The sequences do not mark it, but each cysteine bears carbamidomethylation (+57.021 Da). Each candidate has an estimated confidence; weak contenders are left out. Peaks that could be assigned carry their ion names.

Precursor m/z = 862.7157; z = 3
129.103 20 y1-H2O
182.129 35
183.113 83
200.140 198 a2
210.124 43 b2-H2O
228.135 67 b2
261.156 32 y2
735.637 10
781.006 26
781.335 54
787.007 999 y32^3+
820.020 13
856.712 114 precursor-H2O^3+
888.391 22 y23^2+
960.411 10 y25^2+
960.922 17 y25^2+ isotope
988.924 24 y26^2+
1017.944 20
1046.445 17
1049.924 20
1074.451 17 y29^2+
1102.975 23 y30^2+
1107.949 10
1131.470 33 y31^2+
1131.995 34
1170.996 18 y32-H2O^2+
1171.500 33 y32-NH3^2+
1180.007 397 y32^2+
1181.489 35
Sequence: QVPGGGGGGGSGGGGGSGGGGSGGGRGAGGEENK - weak

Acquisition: The origin of the sample is Homo sapiens. Sample details: material: colorectal tissue, microdissected cells (FFPE); clinical group: cancer. Digestion of the proteins employed trypsin. MS2 fragmentation method: HCD.